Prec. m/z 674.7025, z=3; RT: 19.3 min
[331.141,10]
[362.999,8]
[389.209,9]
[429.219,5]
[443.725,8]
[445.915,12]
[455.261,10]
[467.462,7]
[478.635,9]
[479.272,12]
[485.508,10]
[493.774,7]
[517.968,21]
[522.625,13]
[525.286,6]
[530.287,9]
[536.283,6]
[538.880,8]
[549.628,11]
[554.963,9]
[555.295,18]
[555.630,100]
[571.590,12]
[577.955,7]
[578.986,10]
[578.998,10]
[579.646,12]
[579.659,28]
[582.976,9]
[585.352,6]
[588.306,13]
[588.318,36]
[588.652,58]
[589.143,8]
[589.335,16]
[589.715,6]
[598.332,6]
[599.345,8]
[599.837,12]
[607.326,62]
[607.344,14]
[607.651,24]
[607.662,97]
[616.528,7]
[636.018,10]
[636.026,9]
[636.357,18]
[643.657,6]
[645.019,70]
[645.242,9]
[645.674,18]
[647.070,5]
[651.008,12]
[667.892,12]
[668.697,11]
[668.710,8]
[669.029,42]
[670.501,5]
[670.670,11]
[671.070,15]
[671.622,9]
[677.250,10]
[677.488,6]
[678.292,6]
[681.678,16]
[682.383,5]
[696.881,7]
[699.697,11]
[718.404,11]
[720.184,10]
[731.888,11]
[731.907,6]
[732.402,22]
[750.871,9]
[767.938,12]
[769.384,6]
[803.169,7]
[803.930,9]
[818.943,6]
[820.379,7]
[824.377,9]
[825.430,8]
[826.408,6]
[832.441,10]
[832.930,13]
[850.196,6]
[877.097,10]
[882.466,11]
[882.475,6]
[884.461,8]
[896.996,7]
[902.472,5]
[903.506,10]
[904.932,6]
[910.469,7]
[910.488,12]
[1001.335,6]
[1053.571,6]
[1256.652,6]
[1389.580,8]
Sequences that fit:
  SARARAGESVLVHGASGGVGLA - 90%
Formula: C84H144N30O28 | Precursor mass error: +4.5 ppm | Protein match: Quinone oxidoreductase (Cryz, P47199) | Residues: 143-164 | Measured neutral mass: 2021.086 Da | Residues the ladder does not order: S1-A4, R5-S9, V10-V12, H13-A15, S16-G17, V19-G20, L21-A22
Assignments: b9++ = 443.725, b5-NH3 = 525.286, b12++ = 599.345, precursor-H2O+++ = 668.697, precursor-NH3+++ = 669.029, y17-H2O++ = 731.888, b15++ = 731.907, b17++ = 803.930, y18++ = 818.943, y10 = 825.430, b18++ = 832.441, b20++ = 910.488

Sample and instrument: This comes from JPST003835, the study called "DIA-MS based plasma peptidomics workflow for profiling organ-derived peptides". The sample analysed here came from Mus musculus. The study builds a DIA-MS peptidomics workflow for mouse plasma, using organ-derived peptides to make empirical spectral libraries. Peptide extracts from plasma and eleven organs were acquired by DDA and DIA, used to build libraries, and then applied to plasma DIA data. Sample conditions: material: liver; extract: endogenous peptide extract. No protease step here; the peptides were measured undigested. For these measurements the instrument was timsTOF HT.